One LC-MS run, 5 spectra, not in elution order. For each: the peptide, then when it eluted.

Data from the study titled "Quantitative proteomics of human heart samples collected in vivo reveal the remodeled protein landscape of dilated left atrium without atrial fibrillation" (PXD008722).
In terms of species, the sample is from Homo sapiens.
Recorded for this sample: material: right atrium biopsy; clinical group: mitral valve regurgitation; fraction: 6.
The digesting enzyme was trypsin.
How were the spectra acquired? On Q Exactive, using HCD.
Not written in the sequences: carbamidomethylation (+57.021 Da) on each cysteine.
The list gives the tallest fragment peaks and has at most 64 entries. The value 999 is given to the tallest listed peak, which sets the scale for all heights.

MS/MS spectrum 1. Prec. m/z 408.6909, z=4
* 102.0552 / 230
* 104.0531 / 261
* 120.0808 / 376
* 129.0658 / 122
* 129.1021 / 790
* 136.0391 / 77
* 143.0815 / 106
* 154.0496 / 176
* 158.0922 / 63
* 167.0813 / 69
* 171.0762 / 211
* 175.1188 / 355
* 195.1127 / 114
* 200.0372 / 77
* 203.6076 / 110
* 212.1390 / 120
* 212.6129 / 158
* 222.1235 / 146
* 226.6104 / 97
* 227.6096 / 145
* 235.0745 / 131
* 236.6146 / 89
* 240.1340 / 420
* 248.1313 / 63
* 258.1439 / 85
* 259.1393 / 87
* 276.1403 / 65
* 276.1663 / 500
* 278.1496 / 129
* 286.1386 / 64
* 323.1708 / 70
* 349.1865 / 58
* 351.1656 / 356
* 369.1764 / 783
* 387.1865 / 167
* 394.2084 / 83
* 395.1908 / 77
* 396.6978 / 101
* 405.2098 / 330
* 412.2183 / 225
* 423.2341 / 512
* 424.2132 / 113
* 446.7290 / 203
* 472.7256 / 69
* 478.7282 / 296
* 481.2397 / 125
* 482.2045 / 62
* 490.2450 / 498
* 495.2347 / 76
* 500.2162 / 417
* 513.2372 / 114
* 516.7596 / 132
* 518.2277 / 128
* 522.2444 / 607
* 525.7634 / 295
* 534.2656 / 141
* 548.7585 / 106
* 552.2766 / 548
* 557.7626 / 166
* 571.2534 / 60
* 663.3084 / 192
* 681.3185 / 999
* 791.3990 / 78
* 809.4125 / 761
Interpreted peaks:
y1+: 175.1188
y2+: 276.1663
y3+: 423.2341
y4+: 552.2766
y5+: 681.3185
y6+: 809.4125
y6++: 405.2098
y7++: 478.7282
y8++: 522.2444
y9++: 557.7626
b2+: 258.1439
b3+: 387.1865
b4+: 518.2277
y1-NH3+: 158.0922
y2-NH3+: 259.1393
y3-NH3++: 203.6076
y4-H2O+: 534.2656
y5-H2O+: 663.3084
y6-H2O+: 791.3990
y6-NH3++: 396.6978
y7-CH4SO++: 446.7290
y8-CH4SO++: 490.2450
y8-H2O++: 513.2372
y9-CH4SO++: 525.7634
y9-H2O++: 548.7585
b2-H2O+: 240.1340
b3-H2O+: 369.1764
b4-H2O+: 500.2162
b5-H2O+: 571.2534
a1+: 102.0552
SM[Oxidation] internal: 235.0745
Imm-M: 104.0531
Imm-F: 120.0808
Possible peptides:
  EKEMASM[Oxidation]KEEFTR | near certain
RT: 12.1 min

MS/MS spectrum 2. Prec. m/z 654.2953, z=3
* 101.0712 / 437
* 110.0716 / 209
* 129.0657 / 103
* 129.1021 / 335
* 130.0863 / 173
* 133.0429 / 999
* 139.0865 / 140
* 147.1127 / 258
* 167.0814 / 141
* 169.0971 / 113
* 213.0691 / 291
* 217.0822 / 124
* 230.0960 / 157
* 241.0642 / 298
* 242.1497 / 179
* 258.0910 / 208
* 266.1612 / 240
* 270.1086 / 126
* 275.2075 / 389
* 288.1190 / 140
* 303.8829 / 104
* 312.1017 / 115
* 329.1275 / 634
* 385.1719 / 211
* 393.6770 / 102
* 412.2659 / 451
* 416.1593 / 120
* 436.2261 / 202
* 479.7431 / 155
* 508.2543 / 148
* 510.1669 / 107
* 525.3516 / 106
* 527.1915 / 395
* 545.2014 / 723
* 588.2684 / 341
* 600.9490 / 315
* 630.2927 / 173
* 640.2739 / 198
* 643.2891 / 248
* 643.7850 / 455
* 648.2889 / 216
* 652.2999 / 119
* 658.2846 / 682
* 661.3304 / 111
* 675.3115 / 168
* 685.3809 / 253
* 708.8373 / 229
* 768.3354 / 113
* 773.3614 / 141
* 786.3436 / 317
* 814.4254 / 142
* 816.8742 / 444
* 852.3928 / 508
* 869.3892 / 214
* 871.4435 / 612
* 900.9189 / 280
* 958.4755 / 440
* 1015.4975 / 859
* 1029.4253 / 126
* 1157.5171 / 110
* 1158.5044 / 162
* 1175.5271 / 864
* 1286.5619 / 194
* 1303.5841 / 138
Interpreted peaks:
y1+: 147.1127
y2+: 275.2075
y3+: 412.2659
y4+: 525.3516
y5+: 685.3809
y6+: 814.4254
y7+: 871.4435
y7++: 436.2261
y8+: 958.4755
y8++: 479.7431
y9+: 1015.4975
y9++: 508.2543
y10+: 1175.5271
y10++: 588.2684
y11+: 1303.5841
y11++: 652.2999
y12++: 708.8373
y13++: 773.3614
y14++: 816.8742
y15++: 852.3928
y16++: 900.9189
y16+++: 600.9490
b2+: 258.0910
b3+: 329.1275
b4+: 416.1593
b5+: 545.2014
b6+: 658.2846
b7+: 786.3436
y1-H2O+: 129.1021
y1-NH3+: 130.0863
y10-H2O+: 1157.5171
y10-NH3+: 1158.5044
y11-NH3+: 1286.5619
y11-H2O++: 643.2891
y11-NH3++: 643.7850
b5-H2O+: 527.1915
b6-H2O+: 640.2739
b7-H2O+: 768.3354
a1+: 133.0429
a2+: 230.0960
a6+: 630.2927
precursor-H2O+++: 648.2889
PA internal: 169.0971
SE internal: 217.0822
IQ internal: 242.1497
HK internal: 266.1612
ASE-H2O internal: 270.1086
ASE internal: 288.1190
PASE internal: 385.1719
Imm-Q: 101.0712
Imm-H: 110.0716
Possible peptides:
  CPASEIQCGSGECIHKK | near certain
RT: 13.8 min

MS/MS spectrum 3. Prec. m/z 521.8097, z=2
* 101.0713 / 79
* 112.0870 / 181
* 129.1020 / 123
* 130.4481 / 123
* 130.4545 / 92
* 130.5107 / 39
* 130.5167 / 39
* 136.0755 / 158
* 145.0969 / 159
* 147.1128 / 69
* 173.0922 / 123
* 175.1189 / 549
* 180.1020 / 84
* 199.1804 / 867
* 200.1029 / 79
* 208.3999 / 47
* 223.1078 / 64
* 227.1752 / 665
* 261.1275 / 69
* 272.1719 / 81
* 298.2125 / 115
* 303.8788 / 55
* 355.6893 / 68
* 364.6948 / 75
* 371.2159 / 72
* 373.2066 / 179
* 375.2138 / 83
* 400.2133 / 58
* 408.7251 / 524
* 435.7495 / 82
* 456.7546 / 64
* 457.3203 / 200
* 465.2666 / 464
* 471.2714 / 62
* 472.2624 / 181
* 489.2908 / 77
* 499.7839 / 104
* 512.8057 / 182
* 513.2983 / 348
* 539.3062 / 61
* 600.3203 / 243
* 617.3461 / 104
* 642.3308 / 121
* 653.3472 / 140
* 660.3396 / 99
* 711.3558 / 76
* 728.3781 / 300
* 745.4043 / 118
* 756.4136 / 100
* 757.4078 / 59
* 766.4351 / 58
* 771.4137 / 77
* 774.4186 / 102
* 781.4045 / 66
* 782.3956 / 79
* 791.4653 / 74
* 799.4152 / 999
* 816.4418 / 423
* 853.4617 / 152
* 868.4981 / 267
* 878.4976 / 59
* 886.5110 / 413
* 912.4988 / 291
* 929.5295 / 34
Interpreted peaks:
y1+: 175.1189
y4+: 489.2908
y5+: 617.3461
y6+: 745.4043
y6++: 373.2066
y7+: 816.4418
y7++: 408.7251
y8+: 929.5295
y8++: 465.2666
b2+: 227.1752
b3+: 298.2125
b8+: 868.4981
y3-NH3+: 371.2159
y4-NH3+: 472.2624
y5-NH3+: 600.3203
y6-NH3+: 728.3781
y6-NH3++: 364.6948
y7-NH3+: 799.4152
y7-NH3++: 400.2133
y8-NH3+: 912.4988
y8-NH3++: 456.7546
a2+: 199.1804
precursor-H2O++: 512.8057
precursor-NH3++: 513.2983
AQ internal: 200.1029
Imm-Q: 101.0713
Imm-R-NH3: 112.0870
Possible peptides:
  ILAQQTGRR | near certain
RT: 8.0 min

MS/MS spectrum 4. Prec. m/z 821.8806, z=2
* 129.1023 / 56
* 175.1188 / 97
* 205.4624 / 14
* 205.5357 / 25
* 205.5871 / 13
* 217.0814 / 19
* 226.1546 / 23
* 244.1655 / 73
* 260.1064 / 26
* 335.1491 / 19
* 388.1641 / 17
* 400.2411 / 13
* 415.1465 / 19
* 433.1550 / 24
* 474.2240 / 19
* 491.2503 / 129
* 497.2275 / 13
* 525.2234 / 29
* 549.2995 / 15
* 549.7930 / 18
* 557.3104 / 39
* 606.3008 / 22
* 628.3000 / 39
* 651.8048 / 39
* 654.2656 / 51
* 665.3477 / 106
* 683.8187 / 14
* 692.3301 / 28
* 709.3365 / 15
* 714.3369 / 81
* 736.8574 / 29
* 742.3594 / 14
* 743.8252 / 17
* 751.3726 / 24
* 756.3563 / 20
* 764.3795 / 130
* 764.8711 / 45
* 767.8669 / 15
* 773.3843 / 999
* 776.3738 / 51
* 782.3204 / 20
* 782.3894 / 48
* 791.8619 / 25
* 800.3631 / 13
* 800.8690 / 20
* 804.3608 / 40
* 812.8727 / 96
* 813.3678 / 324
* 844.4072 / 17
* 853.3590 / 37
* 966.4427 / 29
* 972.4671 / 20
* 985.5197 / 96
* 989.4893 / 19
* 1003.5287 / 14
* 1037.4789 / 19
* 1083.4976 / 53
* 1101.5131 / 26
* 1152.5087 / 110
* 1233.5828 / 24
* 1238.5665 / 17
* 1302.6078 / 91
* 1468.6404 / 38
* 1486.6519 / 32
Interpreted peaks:
y1+: 175.1188
y3+: 491.2503
y8+: 989.4893
y10++: 628.3000
y11++: 692.3301
y12++: 756.3563
b2+: 260.1064
b3+: 388.1641
b4+: 525.2234
b5+: 654.2656
b6+: 782.3204
b7+: 853.3590
b8+: 966.4427
b9+: 1037.4789
b10+: 1152.5087
b12+: 1468.6404
y3-NH3+: 474.2240
y7-NH3+: 844.4072
y8-NH3+: 972.4671
y9-NH3+: 1101.5131
y10-NH3+: 1238.5665
y11-NH3++: 683.8187
a4+: 497.2275
precursor-H2O++: 812.8727
precursor-NH3++: 813.3678
Possible peptides:
  MQQHEQALADCRR | near certain
RT: 10.0 min

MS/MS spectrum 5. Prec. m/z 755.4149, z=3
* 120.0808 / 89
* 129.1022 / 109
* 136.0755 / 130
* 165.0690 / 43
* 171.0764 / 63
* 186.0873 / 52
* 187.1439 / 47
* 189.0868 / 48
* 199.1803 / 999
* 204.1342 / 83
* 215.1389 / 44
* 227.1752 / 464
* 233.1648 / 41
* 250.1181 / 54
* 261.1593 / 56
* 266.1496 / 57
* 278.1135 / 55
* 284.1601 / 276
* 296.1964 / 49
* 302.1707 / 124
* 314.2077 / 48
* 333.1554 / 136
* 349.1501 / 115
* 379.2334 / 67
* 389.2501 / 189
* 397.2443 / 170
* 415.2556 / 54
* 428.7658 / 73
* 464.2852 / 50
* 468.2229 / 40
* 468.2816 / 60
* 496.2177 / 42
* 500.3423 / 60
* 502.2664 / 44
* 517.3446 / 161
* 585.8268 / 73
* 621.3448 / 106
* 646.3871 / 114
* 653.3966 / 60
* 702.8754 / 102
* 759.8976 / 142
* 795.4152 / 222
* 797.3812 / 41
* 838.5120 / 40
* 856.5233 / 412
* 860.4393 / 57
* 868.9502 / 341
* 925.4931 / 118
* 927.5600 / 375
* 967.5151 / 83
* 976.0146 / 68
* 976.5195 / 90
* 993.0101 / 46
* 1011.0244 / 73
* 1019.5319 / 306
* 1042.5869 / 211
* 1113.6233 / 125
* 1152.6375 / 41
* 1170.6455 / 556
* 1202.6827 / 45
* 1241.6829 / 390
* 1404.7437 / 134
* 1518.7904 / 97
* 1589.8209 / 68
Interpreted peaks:
y2+: 204.1342
y4+: 389.2501
y5+: 517.3446
y6+: 646.3871
y8+: 856.5233
y8++: 428.7658
y9+: 927.5600
y9++: 464.2852
y10+: 1042.5869
y11+: 1113.6233
y12+: 1170.6455
y12++: 585.8268
y13+: 1241.6829
y13++: 621.3448
y14+: 1404.7437
y14++: 702.8754
y15+: 1518.7904
y15++: 759.8976
y16+: 1589.8209
y16++: 795.4152
y17++: 868.9502
y18++: 925.4931
y19++: 976.0146
y20++: 1019.5319
b2+: 227.1752
b3+: 314.2077
b4+: 415.2556
y1-H2O+: 129.1022
y8-H2O+: 838.5120
y12-H2O+: 1152.6375
y17-NH3++: 860.4393
y20-NH3++: 1011.0244
b3-H2O+: 296.1964
b4-H2O+: 397.2443
a2+: 199.1803
ST-H2O internal: 171.0764
AN internal: 186.0873
TL-CO internal: 187.1439
ST internal: 189.0868
TL internal: 215.1389
LF-CO internal: 233.1648
NY-CO internal: 250.1181
LF internal: 261.1593
NY internal: 278.1135
LST-H2O internal: 284.1601
LST internal: 302.1707
FAN internal: 333.1554
ANY internal: 349.1501
PIEK internal: 468.2816
FANY internal: 496.2177
PIEKGK internal: 653.3966
Imm-F: 120.0808
Imm-Y: 136.0755
y19++ iso1: 976.5195
Possible peptides:
  LLSTLFANYAGADAPIEKGKGK | near certain
RT: 42.8 min